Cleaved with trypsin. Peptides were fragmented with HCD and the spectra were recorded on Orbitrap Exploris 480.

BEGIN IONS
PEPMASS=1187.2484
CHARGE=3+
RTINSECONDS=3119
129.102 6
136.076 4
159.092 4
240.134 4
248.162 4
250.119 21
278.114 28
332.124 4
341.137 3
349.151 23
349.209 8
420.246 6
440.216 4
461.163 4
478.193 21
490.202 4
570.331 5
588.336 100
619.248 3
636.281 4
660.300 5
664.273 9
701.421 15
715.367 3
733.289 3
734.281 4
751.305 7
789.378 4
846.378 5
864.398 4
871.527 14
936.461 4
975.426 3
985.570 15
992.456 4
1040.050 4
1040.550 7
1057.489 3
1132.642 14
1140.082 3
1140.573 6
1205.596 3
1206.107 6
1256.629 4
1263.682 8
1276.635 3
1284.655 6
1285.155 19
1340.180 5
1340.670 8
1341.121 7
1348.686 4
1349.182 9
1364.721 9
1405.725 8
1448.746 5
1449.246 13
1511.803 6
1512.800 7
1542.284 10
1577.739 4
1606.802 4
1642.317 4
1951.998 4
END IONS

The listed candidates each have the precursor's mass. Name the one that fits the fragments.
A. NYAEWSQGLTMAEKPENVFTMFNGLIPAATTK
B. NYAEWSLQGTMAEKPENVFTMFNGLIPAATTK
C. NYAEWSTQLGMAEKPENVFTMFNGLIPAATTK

Answer: B

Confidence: 0.99
Fragment assignments: 248.16 y2 | 349.21 y3 | 420.25 y4 | 588.34 y6 | 701.42 y7 | 871.53 y9 | 985.57 y10 | 1132.64 y11 | 1263.68 y12 | 1364.72 y13 | 1511.80 y14 | 1040.05 y19++ | 1140.08 y21++ | 1205.60 y22++ | 1284.66 y24++ | 1348.69 y25++ | 1448.75 y27++ | 278.11 b2 | 349.15 b3 | 478.19 b4 | 664.27 b5 | 751.31 b6 | 864.40 b7 | 992.46 b8 | 975.43 b17++ | 129.10 y1-H2O | 570.33 y6-H2O | 1340.18 y25-NH3++ | 332.12 b3-NH3 | 461.16 b4-NH3 | 733.29 b6-H2O | 734.28 b6-NH3 | 846.38 b7-H2O | 250.12 a2 | 636.28 a5 | 240.13 int(PAA) | 440.22 int(PENV) | 136.08 imm Y | 159.09 imm W | 1040.55 y19++ isotope | 1206.11 y22++ isotope | 1285.16 y24++ isotope | 1340.67 y25-NH3++ isotope | 1349.18 y25++ isotope | 1449.25 y27++ isotope | 1512.80 y14 isotope